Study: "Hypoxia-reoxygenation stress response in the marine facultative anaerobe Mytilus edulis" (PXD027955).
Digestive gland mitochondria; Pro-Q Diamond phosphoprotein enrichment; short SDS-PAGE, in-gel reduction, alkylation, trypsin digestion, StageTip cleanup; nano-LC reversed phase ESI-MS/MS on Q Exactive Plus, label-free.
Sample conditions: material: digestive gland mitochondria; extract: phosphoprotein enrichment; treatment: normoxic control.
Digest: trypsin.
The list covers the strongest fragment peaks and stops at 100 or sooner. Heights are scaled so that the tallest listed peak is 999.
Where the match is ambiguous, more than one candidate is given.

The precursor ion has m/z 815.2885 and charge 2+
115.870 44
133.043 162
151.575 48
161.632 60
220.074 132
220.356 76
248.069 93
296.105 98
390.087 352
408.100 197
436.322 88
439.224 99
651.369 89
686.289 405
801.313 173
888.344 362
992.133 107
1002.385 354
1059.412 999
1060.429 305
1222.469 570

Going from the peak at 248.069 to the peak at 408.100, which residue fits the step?
The distance between the peaks is 160.031, which fits the residue mass of cysteine (C) with carbamidomethylation, 160.031.

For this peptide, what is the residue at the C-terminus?
Arginine, symbol R.

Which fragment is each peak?
439.224 → y3 +TYR
686.289 → y5 +SC(cam)
801.313 → y6 +D
888.344 → y7 +S
1002.385 → y8 +N
1059.412 → y9 +G
1222.469 → y10 +Y
248.069 → b2 +C(cam)S
408.100 → b3 +C(cam)
390.087 → b3-H2O
133.043 → a1
220.074 → a2

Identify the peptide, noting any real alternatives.
C(cam)SC(cam)YGNSDSC(cam)TYR (0.99)

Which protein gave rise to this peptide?
USH2A (MEDL_51165, A0A8S3U5W1), residues 268 to 280.